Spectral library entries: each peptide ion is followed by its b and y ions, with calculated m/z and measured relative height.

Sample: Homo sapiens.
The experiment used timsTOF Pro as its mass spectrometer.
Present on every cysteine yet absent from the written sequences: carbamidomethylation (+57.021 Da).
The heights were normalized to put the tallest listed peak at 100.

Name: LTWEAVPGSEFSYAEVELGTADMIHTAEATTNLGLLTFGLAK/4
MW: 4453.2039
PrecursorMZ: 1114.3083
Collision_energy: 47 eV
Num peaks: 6
388.255 62 y4
535.324 53 y5
624.372 100 y12(2+)
700.366 19 b6
919.561 51 y9
1223.636 81 y24(2+)

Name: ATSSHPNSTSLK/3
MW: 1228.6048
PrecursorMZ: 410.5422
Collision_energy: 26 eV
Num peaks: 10
260.197 94 y2
442.235 67 y8(2+)
448.277 100 y4
484.215 65 b5
535.309 90 y5
649.352 74 y6
746.404 61 y7
782.343 20 b8
883.463 59 y8
1057.527 85 y10

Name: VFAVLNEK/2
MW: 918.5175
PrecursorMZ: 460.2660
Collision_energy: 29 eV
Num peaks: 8
247.144 49 b2
276.155 33 y2
318.181 63 b3
390.198 52 y3
503.282 57 y4
602.351 38 y5
673.388 100 y6
820.456 32 y7

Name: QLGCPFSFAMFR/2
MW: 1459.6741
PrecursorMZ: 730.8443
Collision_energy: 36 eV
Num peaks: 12
299.171 70 b3
459.202 41 b4
524.265 70 y4
556.255 51 b5
671.333 50 y5
758.365 99 y6
790.355 46 b7
905.434 59 y7
937.424 76 b8
1002.487 100 y8
1162.517 76 y9
1219.539 67 y10

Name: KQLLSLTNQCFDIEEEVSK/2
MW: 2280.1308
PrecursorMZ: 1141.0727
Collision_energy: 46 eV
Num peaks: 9
370.245 26 b3
462.256 32 y4
483.329 100 b4
720.341 65 y6
784.493 72 b7
833.425 53 y7
1095.520 41 y9
1186.625 49 b10
1255.551 54 y10

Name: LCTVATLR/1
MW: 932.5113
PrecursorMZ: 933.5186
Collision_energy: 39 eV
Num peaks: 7
375.170 100 b3
460.288 66 y4
545.275 90 b5
559.356 46 y5
660.404 39 y6
759.407 69 b7
820.435 48 y7

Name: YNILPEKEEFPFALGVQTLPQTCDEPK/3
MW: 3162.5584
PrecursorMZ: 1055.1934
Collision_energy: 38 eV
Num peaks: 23
373.208 46 y3
391.198 64 b3
504.282 58 b4
648.266 23 y5
658.811 83 y11(2+)
680.843 26 b11(2+)
730.377 47 b6
749.313 57 y6
789.896 60 b13(2+)
846.438 66 b14(2+)
874.948 83 b15(2+)
924.483 87 b16(2+)
974.425 99 y8
988.512 21 b17(2+)
1024.511 77 y18(2+)
1039.036 80 b18(2+)
1087.509 76 y9
1116.557 100 b9
1188.557 80 y10
1263.626 49 b10
1316.615 38 y11
1578.784 48 b13
1585.789 77 y14